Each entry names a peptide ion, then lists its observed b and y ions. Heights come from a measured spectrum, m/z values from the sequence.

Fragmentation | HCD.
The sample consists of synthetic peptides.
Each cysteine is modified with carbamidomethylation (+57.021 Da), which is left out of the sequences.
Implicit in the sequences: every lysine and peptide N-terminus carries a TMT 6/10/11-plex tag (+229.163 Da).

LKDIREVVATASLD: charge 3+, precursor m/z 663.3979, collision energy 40
134.045,14 <y1>|247.129,38 <y2>|334.161,3 <y3>|343.254,10 <b1>|408.273,66 <b3^2>
464.815,5 <b4^2>|542.866,9 <b5^2>|607.387,19 <b6^2>|656.921,35 <b7^2>|706.456,59 <b8^2>
741.974,77 <b9^2>|792.498,91 <b10^2>|815.539,100 <b3>|828.016,49 <b11^2>|871.532,29 <b12^2>

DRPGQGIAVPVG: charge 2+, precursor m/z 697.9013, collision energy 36
175.108,6 <y2>|272.160,67 <y3>|345.197,4 <b1>|371.229,4 <y4>|420.730,5 <b6^2>
477.272,23 <b7^2>|501.298,5 <b2>|512.790,100 <b8^2>|562.325,67 <b9^2>|610.851,13 <b10^2>
660.385,6 <b11^2>|840.453,1 <b6>|953.537,3 <b7>|1024.574,17 <b8>|1050.605,1 <y11>
1123.642,22 <b9>

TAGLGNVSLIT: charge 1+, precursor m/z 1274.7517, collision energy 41
331.218,50 <b1>|402.255,44 <b2>|459.276,88 <b3>|572.361,40 <b4>|629.382,45 <b5>
743.425,100 <b6>|842.493,22 <b7>|929.525,18 <b8>|1042.609,1 <b9>

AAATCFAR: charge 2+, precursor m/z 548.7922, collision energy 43
175.119,100 <y1>|246.156,11 <y2>|301.207,36 <b1>|372.244,38 <b2>|393.224,10 <y3>
443.282,54 <b3>|544.329,50 <b4>|553.255,7 <y4>|654.303,5 <y5>|704.360,41 <b5>
725.340,9 <y6>|796.377,16 <y7>|851.428,8 <b6>

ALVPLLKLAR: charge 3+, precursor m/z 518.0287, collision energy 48
175.119,60 <y1>|246.156,7 <y2>|301.207,62 <b1>|358.753,2 <y4^2>|359.240,7 <y3>
414.291,100 <b2>|415.295,20 <y5^2>|471.837,2 <y6^2>|513.360,89 <b3>|520.363,29 <y7^2>
569.897,4 <y8^2>|597.423,12 <b7^2>|610.413,3 <b4>|626.439,2 <y9^2>|653.965,2 <b8^2>
716.498,4 <y4>|723.497,11 <b5>|829.582,3 <y5>|836.581,4 <b6>|942.666,2 <y6>
1039.719,27 <y7>|1138.787,2 <y8>

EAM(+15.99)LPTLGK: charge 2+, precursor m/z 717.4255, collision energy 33
359.213,37 <b1>|372.744,3 <y5^2>|376.276,13 <y1>|430.250,27 <b2>|433.297,33 <y2>
546.381,14 <y3>|577.285,27 <b3>|647.429,6 <y4>|690.369,33 <b4>|744.482,100 <y5>
857.566,14 <y6>|888.470,3 <b6>|1001.554,4 <b7>|1004.601,2 <y7>|1058.575,2 <b8>
1075.638,5 <y8>

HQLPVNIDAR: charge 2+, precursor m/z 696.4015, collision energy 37
175.119,29 <y1>|246.156,100 <y2>|361.183,4 <y3>|367.229,28 <b1>|402.750,2 <b5^2>
459.772,4 <b6^2>|495.288,45 <b2>|588.310,2 <y5>|608.372,37 <b3>|687.378,6 <y6>
705.424,3 <b4>|784.431,28 <y7>|804.493,4 <b5>|897.515,12 <y8>|918.536,7 <b6>
1025.574,16 <y9>|1146.647,16 <b8>

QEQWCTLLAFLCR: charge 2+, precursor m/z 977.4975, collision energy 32
175.119,54 <y1>|335.150,21 <y2>|358.229,100 <b1>|487.271,79 <b2>|595.302,26 <y4>
615.330,67 <b3>|666.339,24 <y5>|801.409,38 <b4>|961.440,24 <b5>|993.555,37 <y8>
1062.488,24 <b6>|1153.586,59 <y9>|1175.572,48 <b7>|1288.656,30 <b8>|1339.665,61 <y10>
1359.693,36 <b9>|1467.724,41 <y11>|1506.761,26 <b10>|1596.766,54 <y12>

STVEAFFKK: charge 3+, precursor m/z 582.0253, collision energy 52
317.202,84 <b1>|367.270,1 <y2^2>|376.276,77 <y1>|418.250,100 <b2>|440.805,2 <y3^2>
517.318,44 <b3>|549.857,2 <y5^2>|646.361,88 <b4>|717.398,47 <b5>|733.534,5 <y2>
864.466,13 <b6>|880.602,3 <y3>|1011.535,3 <b7>|1027.670,2 <y4>|1098.708,2 <y5>

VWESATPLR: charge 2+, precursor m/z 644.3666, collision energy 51
175.119,100 <y1>|288.203,4 <y2>|329.239,89 <b1>|385.256,17 <y3>|486.303,3 <y4>
515.318,34 <b2>|557.341,2 <y5>|644.361,60 <b3>|731.393,32 <b4>|773.415,3 <y7>
802.430,8 <b5>|959.495,2 <y8>